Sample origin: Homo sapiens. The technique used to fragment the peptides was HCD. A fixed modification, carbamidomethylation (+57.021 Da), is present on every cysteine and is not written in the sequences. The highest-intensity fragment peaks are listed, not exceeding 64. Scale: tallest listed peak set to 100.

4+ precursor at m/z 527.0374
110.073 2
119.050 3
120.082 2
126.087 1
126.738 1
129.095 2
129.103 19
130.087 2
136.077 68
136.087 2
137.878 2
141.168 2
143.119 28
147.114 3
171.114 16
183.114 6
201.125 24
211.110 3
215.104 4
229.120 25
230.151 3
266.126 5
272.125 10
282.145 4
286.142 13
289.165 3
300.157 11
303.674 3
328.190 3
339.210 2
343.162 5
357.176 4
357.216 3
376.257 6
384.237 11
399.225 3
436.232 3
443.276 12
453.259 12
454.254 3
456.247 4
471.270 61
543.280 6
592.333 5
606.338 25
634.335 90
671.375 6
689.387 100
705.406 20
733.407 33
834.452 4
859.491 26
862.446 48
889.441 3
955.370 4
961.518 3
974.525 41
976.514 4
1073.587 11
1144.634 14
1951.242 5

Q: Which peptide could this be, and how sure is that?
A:
  RINSYVEVAVDGLPSETKK (confidence 99%)

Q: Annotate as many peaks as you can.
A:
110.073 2 ?
119.050 3 ?
120.082 2 ?
126.087 1 ?
126.738 1 ?
129.095 2 ?
129.103 19 y1-H2O
130.087 2 y1-NH3
136.077 68 immonium Y
136.087 2 ?
137.878 2 ?
141.168 2 ?
143.119 28 int VA-CO
147.114 3 y1
171.114 16 int VA
183.114 6 ?
201.125 24 int VE-CO
211.110 3 int VE-H2O
215.104 4 int VD
229.120 25 int VE
230.151 3 int TK
266.126 5 ?
272.125 10 int VDG
282.145 4 int EVA-H2O
286.142 13 int AVD
289.165 3 ?
300.157 11 int EVA
303.674 3 ?
328.190 3 int VEV
339.210 2 ?
343.162 5 int AVDG
357.176 4 ?
357.216 3 ?
376.257 6 y3
384.237 11 b3
399.225 3 int VEVA
436.232 3 ?
443.276 12 a4
453.259 12 b4-H2O
454.254 3 ?
456.247 4 ?
471.270 61 b4
543.280 6 int PSETK
592.333 5 y5
606.338 25 a5
634.335 90 b5
671.375 6 y6-H2O
689.387 100 y6
705.406 20 a6
733.407 33 b6
834.452 4 a7
859.491 26 y8
862.446 48 b7
889.441 3 ?
955.370 4 ?
961.518 3 b8
974.525 41 y9
976.514 4 ?
1073.587 11 y10
1144.634 14 y11
1951.242 5 ?

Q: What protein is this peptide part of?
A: NEDD4-like E3 ubiquitin-protein ligase WWP2 (WWP2, O00308), residues 37 to 55.

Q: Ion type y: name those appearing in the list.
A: y1, y3, y5, y6, y8, y9, y10 and y11.

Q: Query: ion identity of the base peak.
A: It is y6 at m/z 689.387: the last 6 residues (PSETKK), charge 1+.

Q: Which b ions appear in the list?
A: b3, b4, b5, b6, b7 and b8.